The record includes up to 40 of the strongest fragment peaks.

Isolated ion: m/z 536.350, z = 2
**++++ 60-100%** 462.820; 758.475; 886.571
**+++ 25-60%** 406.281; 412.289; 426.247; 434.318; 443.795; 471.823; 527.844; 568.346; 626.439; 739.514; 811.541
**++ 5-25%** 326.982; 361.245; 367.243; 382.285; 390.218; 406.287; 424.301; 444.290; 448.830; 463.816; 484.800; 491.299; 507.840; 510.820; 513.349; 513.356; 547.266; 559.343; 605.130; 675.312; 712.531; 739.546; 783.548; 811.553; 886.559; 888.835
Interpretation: GKKAKKGILE - 0.99
Mods: none
Chemical formula: C48H90N14O13
Theoretical neutral mass: 1070.6812 Da
Share of listed intensity explained: 44%
Observed mass: 1070.685 Da
Ions assigned: b4-H2O (367.243) | b8++ (406.281) | internal KGIL (412.289) | y8++ (443.795) | b9++ (462.820) | y9++ (507.840) | b5 (513.349) | parent-NH3++ (527.844) | y5 (559.343) | y7 (758.475) | b8 (811.553) | y8 (886.571)

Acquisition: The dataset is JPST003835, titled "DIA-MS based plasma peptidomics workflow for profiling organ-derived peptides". The analysed material came from Mus musculus. The study builds a DIA-MS peptidomics workflow for mouse plasma, using organ-derived peptides to make empirical spectral libraries. Peptide extracts from plasma and eleven organs were acquired by DDA and DIA, used to build libraries, and then applied to plasma DIA data. Conditions of this sample: material: liver; extract: endogenous peptide extract. Take into account that no protease digestion was applied to these peptides. Acquisition was done on timsTOF HT.